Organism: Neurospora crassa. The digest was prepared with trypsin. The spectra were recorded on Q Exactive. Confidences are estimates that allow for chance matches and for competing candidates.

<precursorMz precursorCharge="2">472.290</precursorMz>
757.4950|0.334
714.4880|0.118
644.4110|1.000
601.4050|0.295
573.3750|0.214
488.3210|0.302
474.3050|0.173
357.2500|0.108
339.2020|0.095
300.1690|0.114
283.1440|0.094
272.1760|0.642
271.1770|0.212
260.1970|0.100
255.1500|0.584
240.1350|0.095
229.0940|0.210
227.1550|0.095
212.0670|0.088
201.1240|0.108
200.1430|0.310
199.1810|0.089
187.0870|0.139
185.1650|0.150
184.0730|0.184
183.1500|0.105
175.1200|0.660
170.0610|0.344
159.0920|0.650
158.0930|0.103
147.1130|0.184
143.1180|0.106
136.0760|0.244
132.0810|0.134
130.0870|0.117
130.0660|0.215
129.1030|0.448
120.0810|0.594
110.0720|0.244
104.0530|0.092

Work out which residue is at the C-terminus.
R = arginine.

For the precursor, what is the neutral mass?
942.565 Da, the result of (m/z minus 1.00728) times 2.

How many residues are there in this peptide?
It has 8 residues.

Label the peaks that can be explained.
* 175.1200 = y1
* 474.3050 = y4
* 573.3750 = y5
* 644.4110 = y6
* 757.4950 = y7
* 300.1690 = b2
* 158.0930 = y1-NH3
* 271.1770 = y2-NH3
* 272.1760 = a2
* 159.0920 = W immonium

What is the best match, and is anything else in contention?
WLAVSVLR
Confidence: very strong, 99%

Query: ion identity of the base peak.
m/z 644.4110 represents y6, namely the last 6 residues (AVSVLR), charge 1+.

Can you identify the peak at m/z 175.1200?
m/z 175.1200 represents y1, namely the last residue (R), charge 1+.

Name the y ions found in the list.
y1, y4, y5, y6 and y7.

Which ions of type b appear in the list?
b2.